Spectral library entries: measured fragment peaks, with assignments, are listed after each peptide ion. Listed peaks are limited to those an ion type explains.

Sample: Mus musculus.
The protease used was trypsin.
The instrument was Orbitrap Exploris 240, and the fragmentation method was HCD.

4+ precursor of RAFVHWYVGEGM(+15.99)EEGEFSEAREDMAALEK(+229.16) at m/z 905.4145
    110.070(264) imm H
    120.079(63) imm F
    136.074(121) imm Y
    159.089(749) imm W
    230.167(218) tag ion
    306.169(260) b5^2+
    376.270(232) y1
    399.208(430) b6^2+
    446.280(124) a4
    474.275(252) b4
    480.738(263) b7^2+
    505.310(170) y2
    530.271(76) b8^2+
    583.337(160) a5
    611.331(1000) b5
    618.393(133) y3
    651.811(69) b11^2+
    681.854(130) y10^2+
    689.427(111) y4
    760.463(79) y5
    769.413(111) a6
    789.891(66) y12^2+
    797.406(159) b6
    863.423(156) y13^2+
    891.502(138) y6
    932.471(105) a7
    956.453(253) y15^2+
    960.466(136) b7
    1020.974(125) y16^2+
    1031.541(105) a8
    1059.533(61) b8
    1085.492(88) y17^2+
Assignment confidence: confident

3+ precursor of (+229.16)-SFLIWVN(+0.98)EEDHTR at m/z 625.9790
    110.070(142) imm H
    120.079(52) imm F
    159.089(812) imm W
    175.116(104) y1
    230.166(78) tag ion
    253.089(27) int. DH
    276.162(59) y2
    317.197(89) b1
    396.193(42) y3-17
    413.219(314) y3
    436.269(77) a2
    464.263(464) b2
    528.244(85) y4
    549.351(184) a3
    577.346(1000) b3
    657.284(100) y5
    662.433(107) a4
    690.427(666) b4
    768.314(53) y6-18
    786.324(185) y6
    848.507(32) a5
    876.503(65) b5
    883.339(49) y7-18
    884.324(55) y7-17
    901.349(367) y7
    1000.415(195) y8
    1186.492(70) y9
Assignment confidence: confident

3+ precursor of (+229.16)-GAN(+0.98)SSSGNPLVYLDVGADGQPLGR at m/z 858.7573
    136.074(186) imm Y
    175.116(106) y1
    183.146(131) int. PL-28
    211.141(120) int. PL
    230.166(227) tag ion
    232.137(57) y2
    392.175(69) int. YLD
    425.244(92) y4-17
    442.270(152) y4
    473.249(81) b3
    560.280(62) b4
    627.346(328) y6
    647.310(91) b5
    734.339(78) b6
    742.371(84) y7
    791.358(121) b7
    870.428(389) y9
    877.407(72) a8
    887.393(59) b8-18
    905.401(1000) b8
    969.494(175) y10
    1002.457(60) b9
    1084.518(156) y11
    1115.535(100) b10
    1197.604(96) y12
    1214.602(59) b11
    1360.665(131) y13
Assignment confidence: probable